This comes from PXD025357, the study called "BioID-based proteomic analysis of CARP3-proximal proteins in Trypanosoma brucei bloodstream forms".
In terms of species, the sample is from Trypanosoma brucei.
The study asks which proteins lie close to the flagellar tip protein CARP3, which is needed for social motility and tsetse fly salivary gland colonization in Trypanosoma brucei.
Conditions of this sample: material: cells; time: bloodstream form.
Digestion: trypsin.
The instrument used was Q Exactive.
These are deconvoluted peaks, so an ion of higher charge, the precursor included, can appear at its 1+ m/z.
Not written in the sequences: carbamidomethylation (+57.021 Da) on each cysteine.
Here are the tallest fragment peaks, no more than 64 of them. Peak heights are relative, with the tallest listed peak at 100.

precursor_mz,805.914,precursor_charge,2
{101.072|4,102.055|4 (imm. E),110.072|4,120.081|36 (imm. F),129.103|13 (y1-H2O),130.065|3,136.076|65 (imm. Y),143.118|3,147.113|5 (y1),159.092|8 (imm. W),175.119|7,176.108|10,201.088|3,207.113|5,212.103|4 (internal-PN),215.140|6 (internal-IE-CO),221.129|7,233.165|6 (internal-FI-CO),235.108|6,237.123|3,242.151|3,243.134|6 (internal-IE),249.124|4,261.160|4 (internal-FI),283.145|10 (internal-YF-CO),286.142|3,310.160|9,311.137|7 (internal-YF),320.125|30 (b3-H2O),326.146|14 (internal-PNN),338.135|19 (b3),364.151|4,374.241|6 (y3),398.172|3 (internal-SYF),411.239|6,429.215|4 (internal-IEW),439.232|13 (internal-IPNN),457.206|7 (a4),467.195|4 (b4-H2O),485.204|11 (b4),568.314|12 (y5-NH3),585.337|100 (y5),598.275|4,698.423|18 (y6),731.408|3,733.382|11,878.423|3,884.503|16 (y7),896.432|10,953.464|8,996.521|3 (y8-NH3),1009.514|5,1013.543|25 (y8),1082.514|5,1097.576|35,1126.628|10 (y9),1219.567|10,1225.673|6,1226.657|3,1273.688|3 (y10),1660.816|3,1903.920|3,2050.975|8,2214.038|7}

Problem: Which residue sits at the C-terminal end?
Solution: Lysine, written K.

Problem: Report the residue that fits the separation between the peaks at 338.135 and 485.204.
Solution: Observed 147.069, residue mass 147.068, matched to phenylalanine (F).

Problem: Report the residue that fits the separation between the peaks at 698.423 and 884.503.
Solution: That is a gap of 186.080, so it matches tryptophan (W) (residue mass 186.079).

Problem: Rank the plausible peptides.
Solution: SSYFIEWIPNNIK
Confidence: 0.99

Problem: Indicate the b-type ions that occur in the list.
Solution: b3 and b4.

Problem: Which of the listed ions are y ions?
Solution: y1, y3, y5, y6, y7, y8, y9 and y10.

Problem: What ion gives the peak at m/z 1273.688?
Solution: The m/z 1273.688 peak is y10, meaning the last 10 residues (FIEWIPNNIK), charge 1+.

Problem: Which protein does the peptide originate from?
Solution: Tubulin beta chain (TB927.1.2330, Q4GYY6), residues 338 to 350.